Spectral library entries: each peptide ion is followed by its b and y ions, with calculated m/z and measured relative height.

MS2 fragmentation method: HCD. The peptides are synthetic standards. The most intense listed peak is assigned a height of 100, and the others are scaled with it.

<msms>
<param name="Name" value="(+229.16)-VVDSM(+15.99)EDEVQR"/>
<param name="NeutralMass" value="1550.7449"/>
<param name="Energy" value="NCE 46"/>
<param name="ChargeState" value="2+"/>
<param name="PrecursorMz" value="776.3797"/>
<masses>175.119 303.178 329.239 402.246 428.307 531.289 543.334 630.366 646.315 775.358</masses>
<heights>100 17 91 32 32 67 67 24 14 6</heights>
<annotation>"y1" "y2" "b1" "y3" "b2" "y4" "b3" "b4" "y5" "y6"</annotation>
</msms>

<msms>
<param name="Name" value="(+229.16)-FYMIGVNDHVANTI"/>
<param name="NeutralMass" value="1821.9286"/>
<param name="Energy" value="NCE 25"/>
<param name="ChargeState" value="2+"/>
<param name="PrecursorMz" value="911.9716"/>
<masses>377.239 653.826 671.342 703.360 738.879 784.427 795.900 846.424 940.516 1169.586</masses>
<heights>8 100 8 100 75 17 58 50 8 17</heights>
<annotation>"b1" "b9++" "b3" "b10++" "b11++" "b4" "b12++" "b13++" "b6" "b8"</annotation>
</msms>

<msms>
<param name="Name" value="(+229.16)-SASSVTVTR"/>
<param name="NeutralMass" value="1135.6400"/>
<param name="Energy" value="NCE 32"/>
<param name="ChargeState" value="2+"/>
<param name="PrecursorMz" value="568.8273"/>
<masses>175.119 276.167 317.202 375.235 562.303 661.372 662.383 749.415 762.419 820.452 861.488 962.536</masses>
<heights>100 8 18 9 36 55 18 18 63 44 49 54</heights>
<annotation>"y1" "y2" "b1" "y3" "b4" "b5" "y6" "y7" "b6" "y8" "b7" "b8"</annotation>
</msms>

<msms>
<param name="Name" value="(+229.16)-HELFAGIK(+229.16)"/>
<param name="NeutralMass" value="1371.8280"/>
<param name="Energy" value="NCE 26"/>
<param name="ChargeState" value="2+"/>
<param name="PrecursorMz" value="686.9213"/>
<masses>367.229 376.276 489.360 496.272 546.381 609.356 617.418 756.424 764.487 827.461 877.571 884.483 997.567 1006.613</masses>
<heights>47 100 13 67 45 64 57 38 57 24 57 22 33 59</heights>
<annotation>"b1" "y1" "y2" "b2" "y3" "b3" "y4" "b4" "y5" "b5" "y6" "b6" "b7" "y7"</annotation>
</msms>

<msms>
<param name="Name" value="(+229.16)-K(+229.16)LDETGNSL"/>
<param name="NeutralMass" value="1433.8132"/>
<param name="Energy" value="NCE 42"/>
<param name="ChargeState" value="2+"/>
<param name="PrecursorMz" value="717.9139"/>
<masses>132.102 219.134 333.177 472.794 523.318 551.829 587.428 608.851 652.367 700.512 815.539 944.582 1045.629 1102.651 1216.694</masses>
<heights>21 36 3 79 58 76 36 100 18 6 36 15 6 9 9</heights>
<annotation>"y1" "y2" "y3" "b4++" "b5++" "b6++" "b1" "b7++" "b8++" "b2" "b3" "b4" "b5" "b6" "b7"</annotation>
</msms>

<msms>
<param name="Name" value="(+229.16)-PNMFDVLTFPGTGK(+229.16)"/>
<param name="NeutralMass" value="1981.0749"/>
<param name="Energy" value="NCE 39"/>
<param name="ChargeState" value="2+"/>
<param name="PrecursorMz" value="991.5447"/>
<masses>327.223 376.276 433.297 441.266 534.345 572.306 591.366 688.419 719.375 834.402 835.488 933.470 936.535 1046.554 1049.619 1147.602 1148.688 1263.715 1294.670 1410.783</masses>
<heights>1 18 19 19 8 17 5 100 11 69 15 27 15 18 10 12 10 4 5 2</heights>
<annotation>"b1" "y1" "y2" "b2" "y3" "b3" "y4" "y5" "b4" "b5" "y6" "b6" "y7" "b7" "y8" "b8" "y9" "y10" "b9" "y11"</annotation>
</msms>

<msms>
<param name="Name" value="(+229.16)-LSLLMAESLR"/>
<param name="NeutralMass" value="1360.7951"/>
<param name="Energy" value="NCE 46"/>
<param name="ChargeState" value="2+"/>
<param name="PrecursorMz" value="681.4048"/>
<masses>175.119 288.203 343.254 375.235 430.286 504.278 543.370 575.315 656.454 706.355 787.495 819.439 858.532 932.523 987.575 1019.555 1074.607 1187.691</masses>
<heights>100 8 39 30 54 4 62 10 87 10 34 8 17 5 6 14 2 4</heights>
<annotation>"y1" "y2" "b1" "y3" "b2" "y4" "b3" "y5" "b4" "y6" "b5" "y7" "b6" "y8" "b7" "y9" "b8" "b9"</annotation>
</msms>

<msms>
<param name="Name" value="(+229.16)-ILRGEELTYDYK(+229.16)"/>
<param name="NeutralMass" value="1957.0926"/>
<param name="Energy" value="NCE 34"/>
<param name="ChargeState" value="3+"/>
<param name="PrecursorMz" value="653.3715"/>
<masses>270.173 306.723 335.234 343.254 376.276 399.755 409.218 456.338 459.742 464.277 520.819 539.339 571.343 612.439 654.366 710.388 791.919 798.503 808.430 817.429 918.477 927.546 1031.561 1040.630 1141.678 1160.604 1304.741 1346.668 1419.768</masses>
<heights>1 13 2 11 37 20 3 5 2 53 18 100 30 1 64 95 4 1 5 23 12 3 5 3 3 2 1 1 3</heights>
<annotation>"y2++" "b3++" "b4++" "b1" "y1" "b5++" "y4++" "b2" "y5++" "b6++" "b7++" "y2" "b8++" "b3" "y3" "b10++" "b11++" "b5" "y11++" "y4" "y5" "b6" "y6" "b7" "b8" "y7" "b9" "y9" "b10"</annotation>
</msms>

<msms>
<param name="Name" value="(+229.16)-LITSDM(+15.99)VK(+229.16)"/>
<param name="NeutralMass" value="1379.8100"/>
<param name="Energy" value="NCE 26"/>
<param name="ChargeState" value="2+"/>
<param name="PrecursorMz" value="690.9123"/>
<masses>343.254 376.276 456.338 475.344 557.386 622.380 644.418 737.406 759.445 824.439 906.480 925.486 1005.549 1038.570</masses>
<heights>78 40 68 11 29 56 13 9 100 16 11 49 17 42</heights>
<annotation>"b1" "y1" "b2" "y2" "b3" "y3" "b4" "y4" "b5" "y5" "b6" "y6" "b7" "y7"</annotation>
</msms>

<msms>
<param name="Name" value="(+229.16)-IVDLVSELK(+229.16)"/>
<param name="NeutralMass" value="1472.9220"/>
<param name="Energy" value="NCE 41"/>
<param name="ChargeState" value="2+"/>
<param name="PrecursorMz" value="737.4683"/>
<masses>343.254 376.276 442.323 489.360 557.350 618.402 670.434 705.434 769.502 804.503 856.534 917.587 985.577 1032.614 1098.661 1131.682</masses>
<heights>52 37 22 27 100 11 39 37 24 17 9 20 13 13 6 17</heights>
<annotation>"b1" "y1" "b2" "y2" "b3" "y3" "b4" "y4" "b5" "y5" "b6" "y6" "b7" "y7" "b8" "y8"</annotation>
</msms>

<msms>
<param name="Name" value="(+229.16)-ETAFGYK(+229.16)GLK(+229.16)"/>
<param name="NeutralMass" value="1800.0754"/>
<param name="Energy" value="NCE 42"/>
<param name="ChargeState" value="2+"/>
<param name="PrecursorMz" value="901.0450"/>
<masses>359.213 376.276 460.260 489.360 531.298 533.855 546.381 562.366 628.358 635.900 656.869 671.418 678.366 713.411 721.942 735.387 898.451 903.639 1066.703 1123.724 1255.709 1270.792 1312.730 1341.829 1425.814 1442.877</masses>
<heights>100 80 76 19 69 4 55 7 5 5 5 2 31 2 7 38 19 21 7 17 10 11 8 6 3 7</heights>
<annotation>"b1" "y1" "b2" "y2" "b3" "y5++" "y3" "y6++" "b7++" "y7++" "b8++" "y8++" "b4" "b9++" "y9++" "b5" "b6" "y4" "y5" "y6" "b7" "y7" "b8" "y8" "b9" "y9"</annotation>
</msms>